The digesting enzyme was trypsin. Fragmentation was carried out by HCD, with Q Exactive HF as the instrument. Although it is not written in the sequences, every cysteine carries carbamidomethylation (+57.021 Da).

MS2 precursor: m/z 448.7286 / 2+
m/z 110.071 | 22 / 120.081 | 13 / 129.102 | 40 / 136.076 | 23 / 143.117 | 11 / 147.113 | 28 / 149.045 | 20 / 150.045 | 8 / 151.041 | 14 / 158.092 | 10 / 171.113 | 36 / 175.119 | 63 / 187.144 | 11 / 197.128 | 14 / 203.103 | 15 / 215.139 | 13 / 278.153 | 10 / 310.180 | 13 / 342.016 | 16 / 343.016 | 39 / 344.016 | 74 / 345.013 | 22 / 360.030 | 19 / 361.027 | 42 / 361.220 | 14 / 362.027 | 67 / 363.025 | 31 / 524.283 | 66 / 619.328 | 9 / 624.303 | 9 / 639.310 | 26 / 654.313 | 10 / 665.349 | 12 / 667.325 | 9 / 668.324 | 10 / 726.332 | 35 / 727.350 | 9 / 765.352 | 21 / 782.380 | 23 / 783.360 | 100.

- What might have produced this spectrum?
  IGSN(deam)YSVR
Probability: 99%
Lower-ranked matches: -

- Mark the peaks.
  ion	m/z
y1	175.119
y3	361.220
y4	524.283
y5	639.310
y7	783.360
b2	171.113
y1-NH3	158.092
y7-H2O	765.352
a2	143.117
imm(Y)	136.076

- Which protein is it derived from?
  Sulfide:quinone oxidoreductase, mitochondrial (SQOR, F1MKF8), residues 166 to 173; it is shared, with other genes numbering 1.

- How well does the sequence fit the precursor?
  The error is +3.0 ppm relative to the theoretical m/z of 448.7272.

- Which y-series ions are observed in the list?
  y1, y3, y4, y5 and y7.